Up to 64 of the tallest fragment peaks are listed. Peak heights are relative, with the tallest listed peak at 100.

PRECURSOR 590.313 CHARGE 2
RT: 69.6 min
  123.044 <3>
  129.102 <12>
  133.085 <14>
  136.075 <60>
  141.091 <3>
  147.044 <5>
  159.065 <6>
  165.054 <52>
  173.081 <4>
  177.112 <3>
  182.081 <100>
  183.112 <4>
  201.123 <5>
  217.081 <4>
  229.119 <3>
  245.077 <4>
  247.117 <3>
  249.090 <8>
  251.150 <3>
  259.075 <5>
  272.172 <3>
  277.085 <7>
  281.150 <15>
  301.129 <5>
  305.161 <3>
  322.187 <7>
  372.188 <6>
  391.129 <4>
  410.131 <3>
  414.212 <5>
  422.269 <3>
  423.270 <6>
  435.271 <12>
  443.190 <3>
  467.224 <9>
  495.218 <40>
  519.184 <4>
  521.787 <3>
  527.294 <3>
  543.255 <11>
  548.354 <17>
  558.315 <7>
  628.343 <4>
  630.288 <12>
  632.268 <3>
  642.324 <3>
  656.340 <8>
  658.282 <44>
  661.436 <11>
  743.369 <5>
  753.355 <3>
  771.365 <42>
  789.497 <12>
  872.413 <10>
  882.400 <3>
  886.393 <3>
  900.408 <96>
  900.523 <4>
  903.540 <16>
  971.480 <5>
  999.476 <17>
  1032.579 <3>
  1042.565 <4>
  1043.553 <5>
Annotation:
322.187: y2 +RF
435.271: y3 +L
548.354: y4 +I
661.436: y5 +L
789.497: y6 +Q
903.540: y7 +N
1032.579: y8 +E
277.085: b2 +M(ox)E
391.129: b3 +N
519.184: b4 +Q
632.268: b5 +L
305.161: y2-NH3
259.075: b2-H2O
249.090: a2
558.315: precursor-CH4SO 2+
Candidate sequences:
#1 M(ox)ENQLILRF - 90%
Mods: oxidation on M1; Molecular formula: C52H86N14O15S; Calculated mass: 1178.6118 Da; Share of listed intensity explained: 15%; Backbone bonds with an ion: 7 of 8; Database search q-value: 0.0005

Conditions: Sampled organism(s): Homo sapiens. Recorded for this sample: strain: LP-1; material: cell line MHC class I immunopeptides; extract: 35% acetonitrile C18 elution. The spectra come from peptides that were not subjected to protease digestion. Recorded with HCD fragmentation (instrument: Q Exactive).